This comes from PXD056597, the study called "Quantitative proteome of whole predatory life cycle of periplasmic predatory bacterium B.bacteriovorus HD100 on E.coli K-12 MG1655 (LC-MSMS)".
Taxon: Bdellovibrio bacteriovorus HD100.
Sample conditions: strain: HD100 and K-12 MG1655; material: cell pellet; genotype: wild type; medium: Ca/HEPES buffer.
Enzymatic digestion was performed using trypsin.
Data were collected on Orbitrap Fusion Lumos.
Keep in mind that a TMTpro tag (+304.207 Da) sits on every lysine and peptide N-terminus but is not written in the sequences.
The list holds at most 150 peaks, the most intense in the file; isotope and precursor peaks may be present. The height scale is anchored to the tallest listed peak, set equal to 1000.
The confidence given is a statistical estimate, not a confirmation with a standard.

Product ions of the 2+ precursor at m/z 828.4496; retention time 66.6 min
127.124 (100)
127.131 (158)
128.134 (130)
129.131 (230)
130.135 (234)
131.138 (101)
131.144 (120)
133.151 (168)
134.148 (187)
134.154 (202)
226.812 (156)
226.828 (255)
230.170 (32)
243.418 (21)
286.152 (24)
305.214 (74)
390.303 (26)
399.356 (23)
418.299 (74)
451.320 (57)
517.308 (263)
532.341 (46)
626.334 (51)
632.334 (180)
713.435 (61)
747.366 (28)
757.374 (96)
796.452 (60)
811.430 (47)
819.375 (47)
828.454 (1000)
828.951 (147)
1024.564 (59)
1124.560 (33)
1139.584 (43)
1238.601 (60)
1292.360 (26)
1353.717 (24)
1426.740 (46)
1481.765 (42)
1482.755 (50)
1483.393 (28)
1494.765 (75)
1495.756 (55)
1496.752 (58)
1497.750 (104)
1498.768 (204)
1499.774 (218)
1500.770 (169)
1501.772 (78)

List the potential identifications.
LNYTIDDTLQR
Probability correct: 99%
Next best: none found

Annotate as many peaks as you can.
517.308 y4; 632.334 y5; 747.366 y6; 1124.560 y9; 1238.601 y10; 418.299 b1; 532.341 b2; 796.452 b4; 1024.564 b6; 1139.584 b7; 1353.717 b9; 1481.765 b10; 286.152 y2-17; 390.303 a1; 828.454 precursor^2; 305.214 whole tag; 127.124 tag reporter; 127.131 tag reporter; 128.134 tag reporter; 129.131 tag reporter; 130.135 tag reporter; 131.138 tag reporter; 131.144 tag reporter; 133.151 tag reporter; 134.148 tag reporter; 134.154 tag reporter; 828.951 precursor^2+i

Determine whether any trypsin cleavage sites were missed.
No site was missed.

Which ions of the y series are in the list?
y4, y5, y6, y9 and y10.

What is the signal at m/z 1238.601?
At m/z 1238.601: y10, corresponding to the last 10 residues (NYTIDDTLQR), charge 1+.

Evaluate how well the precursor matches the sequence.
The theoretical m/z is 828.4498, which gives an error of -0.3 ppm.